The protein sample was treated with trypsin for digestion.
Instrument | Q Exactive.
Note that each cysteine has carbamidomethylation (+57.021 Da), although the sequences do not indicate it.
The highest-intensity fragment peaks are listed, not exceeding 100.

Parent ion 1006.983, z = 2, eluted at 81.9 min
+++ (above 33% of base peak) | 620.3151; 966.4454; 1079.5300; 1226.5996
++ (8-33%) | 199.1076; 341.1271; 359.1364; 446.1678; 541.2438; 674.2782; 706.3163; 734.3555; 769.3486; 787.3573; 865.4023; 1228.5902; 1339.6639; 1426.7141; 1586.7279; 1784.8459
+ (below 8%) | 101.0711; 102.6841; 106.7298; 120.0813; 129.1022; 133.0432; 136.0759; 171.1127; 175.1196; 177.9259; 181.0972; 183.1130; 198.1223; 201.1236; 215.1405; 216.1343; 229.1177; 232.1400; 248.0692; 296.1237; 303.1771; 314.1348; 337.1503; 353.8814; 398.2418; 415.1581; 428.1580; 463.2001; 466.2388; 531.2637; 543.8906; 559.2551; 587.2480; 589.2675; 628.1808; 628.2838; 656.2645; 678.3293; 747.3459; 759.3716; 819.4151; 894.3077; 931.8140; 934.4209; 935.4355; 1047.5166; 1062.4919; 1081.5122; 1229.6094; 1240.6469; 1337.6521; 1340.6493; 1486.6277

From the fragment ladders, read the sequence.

The neutral mass is 2011.951 Da for the 2+ precursor at m/z 1006.983.

Start at 19.018 (water plus a proton) and follow the y series from the C-terminus:
y1 175.1196: +156.1018 = R
y2 232.1400: +57.0204 = G
y3 303.1771: +71.0371 = A
y4 466.2388: +163.0617 = Y
y6 620.3151: +154.0763 = a gap that may be G + P (this step gives no order)
y7 734.3555: +114.0404 = N
y8 865.4023: +131.0468 = M
y9 966.4454: +101.0431 = T
y10 1079.5300: +113.0846 = L/I
y11 1226.5996: +147.0696 = F
y13 1426.7141: +200.1145 = a gap that may be L/I + S, or T + V (this step gives no order)
y14 1586.7279: +160.0138 = C(+57.02)
y16 1784.8459: +198.1180 = a gap that may be P + T, or V + V (this step gives no order)
Taking the last y ion from MH+ leaves 228.11 = a gap that may be D + L/I, or E + V, or M + P (this step gives no order)

The b series goes from the N-terminus, and its starting value is a proton (1.007):
b2 229.1177: +228.1104 = a gap that may be D + L/I, or E + V, or M + P (this step gives no order)
b? 587.2480: +358.1303 = an unassigned stretch
b? 674.2782: +87.0302 = S
b? 787.3573: +113.0791 = L/I
b? 934.4209: +147.0636 = F
b? 1047.5166: +113.0957 = L/I

Together the steps give [gap 228.1104][gap 198.1180]CSLFLTMN[gap 154.0763]YAGR, with each open stretch written as its mass. L is written for L/I.

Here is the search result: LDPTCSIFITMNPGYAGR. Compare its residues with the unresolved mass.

LD weighs 228.111, for the gap of 228.1104.
PT weighs 198.100, for the gap of 198.1180.
PG weighs 154.074, for the gap of 154.0763.
Whole peptide: calculated 2011.950 Da, measured 2011.951.

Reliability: 99%
Assigned peaks:
120.08 imm. F
133.04 imm. C(cam)
136.08 imm. Y
171.11 internal-PT-CO
175.12 y1
181.10 internal-PT-H2O
199.11 internal-PT
201.12 a2
215.14 internal-IT
229.12 b2
232.14 y2
248.07 internal-CS
296.12 internal-DPT-H2O
303.18 y3
314.13 internal-DPT
341.13 internal-PTC-H2O
359.14 internal-PTC
446.17 internal-PTCS
466.24 y4
531.26 y10-H2O^2+
559.26 a5
587.25 b5
620.32 y6
656.26 b6-H2O
674.28 b6
734.36 y7
759.37 a7
769.35 b7-H2O
787.36 b7
865.40 y8
934.42 b8
966.45 y9
1047.52 b9
1062.49 y10-NH3
1079.53 y10
1226.60 y11
1426.71 y13
1586.73 y14
1784.85 y16